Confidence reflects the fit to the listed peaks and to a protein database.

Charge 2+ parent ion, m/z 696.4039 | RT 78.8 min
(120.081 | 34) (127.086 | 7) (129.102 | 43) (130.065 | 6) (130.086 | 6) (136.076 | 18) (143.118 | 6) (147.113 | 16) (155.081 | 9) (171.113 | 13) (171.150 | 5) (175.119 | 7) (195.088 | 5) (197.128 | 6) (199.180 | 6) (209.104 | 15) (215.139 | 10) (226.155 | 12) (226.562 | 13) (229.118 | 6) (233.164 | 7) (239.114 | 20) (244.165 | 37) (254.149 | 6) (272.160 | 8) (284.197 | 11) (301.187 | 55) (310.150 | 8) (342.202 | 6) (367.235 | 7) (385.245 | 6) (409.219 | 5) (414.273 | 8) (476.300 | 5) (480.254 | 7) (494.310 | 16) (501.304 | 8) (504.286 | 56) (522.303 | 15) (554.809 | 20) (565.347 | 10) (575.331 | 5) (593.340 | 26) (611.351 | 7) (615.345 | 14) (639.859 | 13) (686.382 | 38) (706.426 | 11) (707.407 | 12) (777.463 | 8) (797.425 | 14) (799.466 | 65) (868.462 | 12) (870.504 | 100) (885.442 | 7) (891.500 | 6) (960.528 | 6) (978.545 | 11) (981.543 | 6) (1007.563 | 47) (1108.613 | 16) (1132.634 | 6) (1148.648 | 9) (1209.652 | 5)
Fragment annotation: y1 +K (147.113), y2 +P (244.165), y3 +G (301.187), y4 +L (414.273), y5 +S (501.304), y6 +N (615.345), y7 +A (686.382), y8 +L (799.466), y9 +A (870.504), y10 +H (1007.563), y10^2+ (504.286), y11 +T (1108.613), y11^2+ (554.809), y12^2+ +L (611.351), y13^2+ +G (639.859), b2 +LG (171.113), b3 +L (284.197), b4 +T (385.245), b5 +H (522.303), b6 +A (593.340), b7 +L (706.426), b8 +A (777.463), b9 +N (891.500), b10 +S (978.545), b12 +LG (1148.648), y1-H2O (129.102), y1-NH3 (130.086), y2-H2O (226.155), b4-H2O (367.235), b6-H2O (575.331), b10-H2O (960.528), a2 (143.118), a5 (494.310), a6 (565.347), internal GP-CO (127.086), internal GP (155.081), internal LT-H2O (197.128), internal HA (209.104), internal LT (215.139), internal TH (239.114), internal GLT-H2O (254.149), internal GLT (272.160), internal THA (310.150), internal GLTH (409.219)
Match: LGLTHALANSLGPK [0.99]
PTMs: none
Calculated monoisotopic mass: 1390.7932 Da
Error: -0.0 ppm
Matched intensity: 81%
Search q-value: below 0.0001
Precursor neutral mass: 1390.793 Da
Peptide ends: one end was not made by the enzyme
Residues the ladder does not order: none

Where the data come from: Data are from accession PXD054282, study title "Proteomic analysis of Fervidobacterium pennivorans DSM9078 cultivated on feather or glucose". Species of origin: Fervidobacterium pennivorans DSM 9078. The sample: strain: DSM 9078; genome: CP003260. Enzyme: trypsin. Run on Orbitrap Exploris 480.